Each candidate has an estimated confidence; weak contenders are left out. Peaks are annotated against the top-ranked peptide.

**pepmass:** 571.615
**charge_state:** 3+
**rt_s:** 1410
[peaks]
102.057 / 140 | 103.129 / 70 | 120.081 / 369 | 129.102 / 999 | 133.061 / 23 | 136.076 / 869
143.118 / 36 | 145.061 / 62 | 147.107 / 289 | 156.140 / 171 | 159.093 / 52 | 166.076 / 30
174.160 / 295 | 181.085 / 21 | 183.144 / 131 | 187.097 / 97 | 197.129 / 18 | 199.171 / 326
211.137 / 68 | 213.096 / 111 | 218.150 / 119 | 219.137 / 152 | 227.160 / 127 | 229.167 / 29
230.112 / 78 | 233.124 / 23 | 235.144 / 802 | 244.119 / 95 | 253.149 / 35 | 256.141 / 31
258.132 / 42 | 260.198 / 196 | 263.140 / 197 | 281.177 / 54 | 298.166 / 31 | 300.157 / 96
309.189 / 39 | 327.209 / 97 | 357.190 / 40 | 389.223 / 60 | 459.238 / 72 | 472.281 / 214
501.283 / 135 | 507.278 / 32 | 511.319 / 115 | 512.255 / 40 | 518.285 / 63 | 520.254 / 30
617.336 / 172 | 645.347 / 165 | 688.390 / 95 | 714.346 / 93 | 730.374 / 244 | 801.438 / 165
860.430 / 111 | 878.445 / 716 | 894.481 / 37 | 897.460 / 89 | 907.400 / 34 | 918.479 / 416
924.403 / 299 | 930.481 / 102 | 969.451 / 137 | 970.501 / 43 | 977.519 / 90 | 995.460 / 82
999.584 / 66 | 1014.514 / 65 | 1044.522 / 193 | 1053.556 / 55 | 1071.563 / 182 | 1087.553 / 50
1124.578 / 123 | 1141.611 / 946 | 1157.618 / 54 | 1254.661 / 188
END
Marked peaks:
immonium F 120.08
y9 1044.52
y11 1254.66
y5 645.35
y7 801.44
immonium E 102.06
y8 930.48
b2 145.06
y10 1157.62
Interpretation: SGENAPLNEGVSVHFR
Confidence: strong
Bonds covered: 7 of 15 | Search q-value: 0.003 | Precursor neutral mass: 1711.823 Da | Peptide ends: one end was not made by the enzyme

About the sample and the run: Peptides were generated by digestion with trypsin.